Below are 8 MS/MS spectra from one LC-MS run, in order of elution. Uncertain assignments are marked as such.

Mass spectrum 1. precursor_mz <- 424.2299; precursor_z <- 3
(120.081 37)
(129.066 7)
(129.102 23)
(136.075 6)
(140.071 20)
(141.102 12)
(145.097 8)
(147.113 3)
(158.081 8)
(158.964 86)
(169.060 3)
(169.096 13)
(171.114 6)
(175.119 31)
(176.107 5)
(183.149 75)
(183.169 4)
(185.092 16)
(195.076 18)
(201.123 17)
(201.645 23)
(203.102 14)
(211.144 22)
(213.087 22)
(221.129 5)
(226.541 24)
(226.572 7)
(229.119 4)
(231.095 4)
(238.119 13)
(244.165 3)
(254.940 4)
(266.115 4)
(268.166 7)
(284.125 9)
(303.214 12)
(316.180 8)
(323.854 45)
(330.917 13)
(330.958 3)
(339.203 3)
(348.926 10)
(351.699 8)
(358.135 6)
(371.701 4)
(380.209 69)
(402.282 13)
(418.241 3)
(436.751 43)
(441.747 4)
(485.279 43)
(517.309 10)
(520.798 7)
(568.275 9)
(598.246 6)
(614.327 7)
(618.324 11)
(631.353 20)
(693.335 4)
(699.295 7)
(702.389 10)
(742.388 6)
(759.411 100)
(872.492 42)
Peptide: ETAPLGANDVKR, 99%
Marked peaks: 759.411 is y7; 183.149 is int. PL-CO; 380.209 is y7++; 323.854 is y9+++; 436.751 is y8++; 485.279 is y9++; 872.492 is y8; 175.119 is y1; 201.645 is y3++; 211.144 is int. PL; 213.087 is b2-H2O; 631.353 is y5; 203.102 is a2; 402.282 is y3; 169.096 is int. AP; 303.214 is y2; 141.102 is int. AP-CO; 702.389 is y6; 517.309 is y4; 284.125 is b3-H2O; 568.275 is int. PLGAND; 316.180 is y5++; 351.699 is y6++; 520.798 is y10++; 268.166 is int. PLG; 129.066 is int. GA; 614.327 is y5-NH3; 742.388 is y7-NH3; 358.135 is int. GAND; 171.114 is int. LG; 231.095 is b2; 339.203 is int. APLG

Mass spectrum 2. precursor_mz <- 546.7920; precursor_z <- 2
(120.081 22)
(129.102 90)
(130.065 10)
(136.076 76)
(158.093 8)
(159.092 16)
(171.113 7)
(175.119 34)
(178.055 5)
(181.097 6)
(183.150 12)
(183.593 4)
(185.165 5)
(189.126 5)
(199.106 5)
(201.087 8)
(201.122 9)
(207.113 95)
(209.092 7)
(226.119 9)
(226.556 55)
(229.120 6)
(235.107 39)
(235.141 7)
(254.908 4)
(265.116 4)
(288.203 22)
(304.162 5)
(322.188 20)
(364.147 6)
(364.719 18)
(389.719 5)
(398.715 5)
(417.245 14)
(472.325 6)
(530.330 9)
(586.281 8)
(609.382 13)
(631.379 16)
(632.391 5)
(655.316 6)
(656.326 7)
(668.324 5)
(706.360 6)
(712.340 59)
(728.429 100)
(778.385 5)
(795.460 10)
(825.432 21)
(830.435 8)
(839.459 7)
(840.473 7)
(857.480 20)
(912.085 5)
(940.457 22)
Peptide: AYEPTIEIR with an M+1 precursor, 99%
Marked peaks: 728.429 is y6; 207.113 is a2; 136.076 is imm. Y; 235.107 is b2; 175.119 is y1; 288.203 is y2; 857.480 is y7; 364.719 is y6++; 631.379 is y5; 417.245 is y3; 530.330 is y4; 158.093 is y1-NH3; 171.113 is int. PT-CO; 839.459 is y7-H2O; 364.147 is b3; 181.097 is int. PT-H2O; 199.106 is int. PT

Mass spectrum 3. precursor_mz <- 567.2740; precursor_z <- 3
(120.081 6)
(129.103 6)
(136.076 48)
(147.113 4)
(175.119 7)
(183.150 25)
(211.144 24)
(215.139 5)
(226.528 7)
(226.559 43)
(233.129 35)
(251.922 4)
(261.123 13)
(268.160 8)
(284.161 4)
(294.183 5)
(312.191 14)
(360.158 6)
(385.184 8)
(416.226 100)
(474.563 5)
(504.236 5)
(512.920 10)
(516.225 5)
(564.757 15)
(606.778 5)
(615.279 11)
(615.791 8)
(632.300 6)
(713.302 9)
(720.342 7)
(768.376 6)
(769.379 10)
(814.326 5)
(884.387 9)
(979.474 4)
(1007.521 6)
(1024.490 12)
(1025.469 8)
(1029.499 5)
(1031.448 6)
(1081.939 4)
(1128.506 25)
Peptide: YPPLTPFDHTDPGSR, 99%
Marked peaks: 416.226 is y4; 136.076 is imm. Y; 233.129 is a2; 1128.506 is y10; 183.150 is int. PL-CO; 211.144 is int. PL; 564.757 is y10++; 312.191 is int. PLT; 261.123 is b2; 615.279 is y11++; 512.920 is y14+++; 884.387 is y8; 385.184 is y7++; 720.342 is y13++; 175.119 is y1; 632.300 is y6; 1031.448 is y9; 360.158 is int. PFD; 120.081 is imm. F; 294.183 is int. PLT-H2O; 215.139 is int. LT; 516.225 is y9++

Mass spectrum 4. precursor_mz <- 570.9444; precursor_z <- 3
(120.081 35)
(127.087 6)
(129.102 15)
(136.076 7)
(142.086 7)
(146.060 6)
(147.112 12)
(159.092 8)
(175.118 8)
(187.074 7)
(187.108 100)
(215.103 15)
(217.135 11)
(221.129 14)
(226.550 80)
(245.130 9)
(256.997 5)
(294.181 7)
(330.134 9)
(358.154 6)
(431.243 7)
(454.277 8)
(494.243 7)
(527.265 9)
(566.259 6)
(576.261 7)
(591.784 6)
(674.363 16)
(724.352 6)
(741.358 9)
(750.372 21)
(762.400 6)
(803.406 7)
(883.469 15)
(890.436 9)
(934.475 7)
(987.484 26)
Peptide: FPTFTEPSEGYHGLK with an M+1 precursor, 99%
Marked peaks: 120.081 is imm. F; 987.484 is y9; 674.363 is y6; 129.102 is y1-H2O; 147.112 is y1; 217.135 is a2; 890.436 is y8; 245.130 is b2; 454.277 is y4; 803.406 is y7; 494.243 is y9++; 136.076 is imm. Y; 724.352 is y13-H2O++

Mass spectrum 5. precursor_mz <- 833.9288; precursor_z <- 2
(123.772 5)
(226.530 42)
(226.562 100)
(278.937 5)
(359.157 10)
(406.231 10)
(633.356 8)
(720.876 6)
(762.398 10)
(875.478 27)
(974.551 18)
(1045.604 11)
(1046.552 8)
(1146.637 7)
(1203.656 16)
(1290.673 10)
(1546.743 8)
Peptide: SSTTSGTAVIENLTTGK, 99%
Marked peaks: 875.478 is y8; 974.551 is y9; 1203.656 is y12; 406.231 is y4; 359.157 is b4-H2O; 762.398 is y7; 633.356 is y6; 1146.637 is y11

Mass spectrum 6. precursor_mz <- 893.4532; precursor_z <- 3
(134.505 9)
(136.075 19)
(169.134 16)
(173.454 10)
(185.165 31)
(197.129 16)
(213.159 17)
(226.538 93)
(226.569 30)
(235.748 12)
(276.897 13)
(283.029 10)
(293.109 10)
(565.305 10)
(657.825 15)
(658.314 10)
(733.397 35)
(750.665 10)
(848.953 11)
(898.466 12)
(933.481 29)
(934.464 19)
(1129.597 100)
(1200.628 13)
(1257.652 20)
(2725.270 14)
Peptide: VIASQDNAVYTTSAGAPVAEPYAVQR, 90%
Marked peaks: 1129.597 is y10; 733.397 is y6; 185.165 is a2; 933.481 is y8; 1257.652 is y12; 136.075 is imm. Y; 213.159 is b2; 197.129 is int. PV; 169.134 is int. PV-CO; 1200.628 is y11; 898.466 is b9; 565.305 is y10++

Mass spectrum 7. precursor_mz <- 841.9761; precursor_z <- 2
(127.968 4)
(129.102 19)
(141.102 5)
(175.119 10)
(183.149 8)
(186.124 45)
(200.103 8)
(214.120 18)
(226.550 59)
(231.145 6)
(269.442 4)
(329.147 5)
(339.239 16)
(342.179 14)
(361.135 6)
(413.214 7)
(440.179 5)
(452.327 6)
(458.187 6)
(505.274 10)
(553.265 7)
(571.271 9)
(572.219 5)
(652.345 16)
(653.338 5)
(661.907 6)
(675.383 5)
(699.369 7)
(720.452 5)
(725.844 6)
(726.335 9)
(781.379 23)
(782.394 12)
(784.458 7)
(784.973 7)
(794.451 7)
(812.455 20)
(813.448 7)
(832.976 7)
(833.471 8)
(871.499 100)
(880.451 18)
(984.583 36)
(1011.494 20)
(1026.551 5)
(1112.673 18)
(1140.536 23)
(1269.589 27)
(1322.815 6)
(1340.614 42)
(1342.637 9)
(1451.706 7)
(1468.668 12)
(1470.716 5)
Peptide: DTGSPIKIPVGTATLGR, 99%
Marked peaks: 871.499 is y9; 984.583 is y10; 812.455 is b8; 1112.673 is y11; 339.239 is int. PIK; 175.119 is y1; 571.271 is b6; 833.471 is prec-NH3++; 784.458 is y16++; 832.976 is prec-H2O++; 553.265 is b6-H2O; 699.369 is b7; 1322.815 is y13; 458.187 is b5; 661.907 is y13++; 361.135 is b4; 675.383 is y7; 440.179 is b5-H2O

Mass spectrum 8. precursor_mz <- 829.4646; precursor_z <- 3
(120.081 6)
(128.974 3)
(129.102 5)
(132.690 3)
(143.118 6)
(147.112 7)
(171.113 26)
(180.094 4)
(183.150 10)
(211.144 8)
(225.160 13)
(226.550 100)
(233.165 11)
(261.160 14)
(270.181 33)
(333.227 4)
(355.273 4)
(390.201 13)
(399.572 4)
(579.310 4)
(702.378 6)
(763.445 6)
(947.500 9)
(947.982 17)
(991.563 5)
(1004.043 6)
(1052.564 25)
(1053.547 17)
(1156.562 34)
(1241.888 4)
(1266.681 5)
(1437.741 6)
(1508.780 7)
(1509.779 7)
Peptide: VAVLPLGSGALAGNGFALDR(+14.02)DFLAK, 20%; alternatively VAVLPLGSGALAGNGFALDRD(+14.02)FLAK, 15%; alternatively none of these, 65%
Localization is not certain.
Marked peaks for the leading candidate: 270.181 is b3; 171.113 is b2; 1052.564 is y21++; 947.500 is y19++; 1509.779 is y14 13C; 1508.780 is y14; 147.112 is y1; 1437.741 is y13; 1004.043 is y20++; 120.081 is imm. F; 763.445 is y6; 143.118 is a2; 129.102 is y1-H2O; 991.563 is y8; 1266.681 is y11

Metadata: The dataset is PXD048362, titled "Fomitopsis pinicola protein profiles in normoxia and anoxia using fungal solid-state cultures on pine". The sample analysed here came from Fomitopsis pinicola. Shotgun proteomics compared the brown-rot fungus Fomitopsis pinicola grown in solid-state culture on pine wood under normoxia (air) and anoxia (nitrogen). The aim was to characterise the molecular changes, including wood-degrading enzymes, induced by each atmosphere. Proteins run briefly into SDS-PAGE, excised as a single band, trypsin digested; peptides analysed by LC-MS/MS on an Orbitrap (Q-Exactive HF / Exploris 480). Proteins were cut into peptides with trypsin. Acquired on Orbitrap Exploris 480.